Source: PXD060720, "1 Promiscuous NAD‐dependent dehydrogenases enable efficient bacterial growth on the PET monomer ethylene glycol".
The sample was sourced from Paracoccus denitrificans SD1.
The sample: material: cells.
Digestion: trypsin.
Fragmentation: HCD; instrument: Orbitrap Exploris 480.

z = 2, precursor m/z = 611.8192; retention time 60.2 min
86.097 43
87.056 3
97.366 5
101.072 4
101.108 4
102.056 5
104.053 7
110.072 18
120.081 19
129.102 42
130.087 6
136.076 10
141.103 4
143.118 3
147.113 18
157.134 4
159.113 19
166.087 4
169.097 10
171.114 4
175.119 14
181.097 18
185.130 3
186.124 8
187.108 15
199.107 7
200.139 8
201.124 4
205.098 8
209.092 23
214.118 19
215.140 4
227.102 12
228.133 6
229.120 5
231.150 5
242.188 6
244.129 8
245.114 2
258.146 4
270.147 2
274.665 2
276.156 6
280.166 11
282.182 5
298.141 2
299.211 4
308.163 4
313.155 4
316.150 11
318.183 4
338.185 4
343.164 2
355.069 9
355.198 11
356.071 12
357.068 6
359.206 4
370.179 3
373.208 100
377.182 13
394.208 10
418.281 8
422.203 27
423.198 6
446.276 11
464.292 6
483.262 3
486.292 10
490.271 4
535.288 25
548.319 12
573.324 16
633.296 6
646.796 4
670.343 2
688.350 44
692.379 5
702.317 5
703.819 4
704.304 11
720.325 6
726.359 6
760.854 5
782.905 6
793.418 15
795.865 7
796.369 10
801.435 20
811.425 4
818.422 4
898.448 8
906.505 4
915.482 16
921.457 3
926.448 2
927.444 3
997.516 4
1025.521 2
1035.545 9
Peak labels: {"immonium L/I": 86.097, "immonium N": 87.056, "immonium Q": 101.072, "immonium K": 101.108, "immonium E": 102.056, "y_1-18": 129.102, "y_1-17": 130.087, "y_1": 147.113, "a_2": 181.097, "internal VN-28": 186.124, "internal PE-28": 199.107, "internal NL-28": 200.139, "internal SL": 201.124, "b_2": 209.092, "internal VN": 214.118, "internal PE": 227.102, "internal NL": 228.133, "internal LD": 229.120, "y_2-18": 258.146, "y_2": 276.156, "a_3": 280.166, "internal LDS-18": 298.141, "b_3": 308.163, "internal LDS": 316.150, "internal NLD": 343.164, "y_3-18": 355.198, "y_3": 373.208, "a_4": 394.208, "b_4": 422.203, "y_4": 486.292, "b_5": 535.288, "y_5": 573.324, "y_6-18": 670.343, "y_6": 688.350, "b_7-17": 720.325, "y_7": 801.435, "y_8-17": 898.448, "y_8": 915.482, "y_9-17": 997.516}
Candidate: (-17.03)-QPVNLDSLPEK - high, 99%
Modified residues: cyclisation to pyroglutamate on the N-terminus; Precursor error: -0.2 ppm; Share of listed intensity explained: 58%; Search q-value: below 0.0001; From protein: Monosaccharide ABC transporter substrate-binding protein, CUT2 family (Pden_1684, A1B2N7); Residues: 111-121